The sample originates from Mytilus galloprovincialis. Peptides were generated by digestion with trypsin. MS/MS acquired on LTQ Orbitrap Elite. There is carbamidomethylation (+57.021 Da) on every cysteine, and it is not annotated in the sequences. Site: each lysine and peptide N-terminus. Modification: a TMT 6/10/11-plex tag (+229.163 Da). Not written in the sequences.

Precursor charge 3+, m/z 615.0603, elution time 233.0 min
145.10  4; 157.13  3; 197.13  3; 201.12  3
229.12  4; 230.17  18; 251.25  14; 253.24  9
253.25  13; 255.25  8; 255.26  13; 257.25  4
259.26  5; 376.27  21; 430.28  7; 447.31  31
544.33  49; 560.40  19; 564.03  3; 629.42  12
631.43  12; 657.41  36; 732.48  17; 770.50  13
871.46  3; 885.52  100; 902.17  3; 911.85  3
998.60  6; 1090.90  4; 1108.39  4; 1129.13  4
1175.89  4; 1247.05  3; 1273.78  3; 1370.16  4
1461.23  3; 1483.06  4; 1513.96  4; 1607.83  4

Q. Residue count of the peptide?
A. Residue count: 13.

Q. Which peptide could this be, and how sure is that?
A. SINILDILTALAK (0.99)

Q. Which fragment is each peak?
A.
y1: 376.27
y2: 447.31
y3: 560.40
y4: 631.43
y5: 732.48
b2: 430.28
b3: 544.33
b4: 657.41
b5: 770.50
b6: 885.52
b7: 998.60
a4: 629.42
internal LD-CO: 201.12
internal LD: 229.12
cleaved tag: 230.17

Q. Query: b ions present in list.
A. b2, b3, b4, b5, b6 and b7.

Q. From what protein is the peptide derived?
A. Vitellinogen open beta-sheet domain-containing protein (MGAL_10B011716, A0A8B6HL13), residues 44 to 56 (shared; other genes: 2).